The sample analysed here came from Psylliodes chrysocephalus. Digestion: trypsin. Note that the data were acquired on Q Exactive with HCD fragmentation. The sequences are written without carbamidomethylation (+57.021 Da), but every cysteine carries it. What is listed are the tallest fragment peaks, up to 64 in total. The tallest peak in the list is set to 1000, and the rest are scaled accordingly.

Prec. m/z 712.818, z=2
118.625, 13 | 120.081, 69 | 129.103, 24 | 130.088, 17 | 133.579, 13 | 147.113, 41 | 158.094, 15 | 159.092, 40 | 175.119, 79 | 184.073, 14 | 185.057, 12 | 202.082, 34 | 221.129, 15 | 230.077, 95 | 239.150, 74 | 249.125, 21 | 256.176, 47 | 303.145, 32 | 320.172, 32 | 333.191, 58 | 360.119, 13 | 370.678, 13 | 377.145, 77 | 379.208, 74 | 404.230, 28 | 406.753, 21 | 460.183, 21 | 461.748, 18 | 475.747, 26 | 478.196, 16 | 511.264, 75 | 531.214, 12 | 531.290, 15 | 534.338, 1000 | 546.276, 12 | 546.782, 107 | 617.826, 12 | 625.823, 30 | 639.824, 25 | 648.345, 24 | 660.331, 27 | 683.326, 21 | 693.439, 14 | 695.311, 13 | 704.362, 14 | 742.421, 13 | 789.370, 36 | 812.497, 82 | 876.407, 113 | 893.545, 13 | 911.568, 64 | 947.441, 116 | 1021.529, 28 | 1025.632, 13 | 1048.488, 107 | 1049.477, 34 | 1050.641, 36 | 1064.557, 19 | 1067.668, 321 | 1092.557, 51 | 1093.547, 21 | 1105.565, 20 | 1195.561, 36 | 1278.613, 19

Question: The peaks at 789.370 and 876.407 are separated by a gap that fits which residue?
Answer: Difference 87.037, in line with serine (S) (residue mass 87.032).

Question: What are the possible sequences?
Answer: NDFTASEEEQVR
Certainty: 99%

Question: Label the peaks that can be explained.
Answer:
- 175.119: y1
- 531.290: y4
- 660.331: y5
- 789.370: y6
- 876.407: y7
- 947.441: y8
- 1048.488: y9
- 1195.561: y10
- 230.077: b2
- 377.145: b3
- 478.196: b4
- 158.094: y1-NH3
- 256.176: y2-H2O
- 360.119: b3-NH3
- 460.183: b4-H2O
- 531.214: b5-H2O
- 202.082: a2
- 120.081: F immonium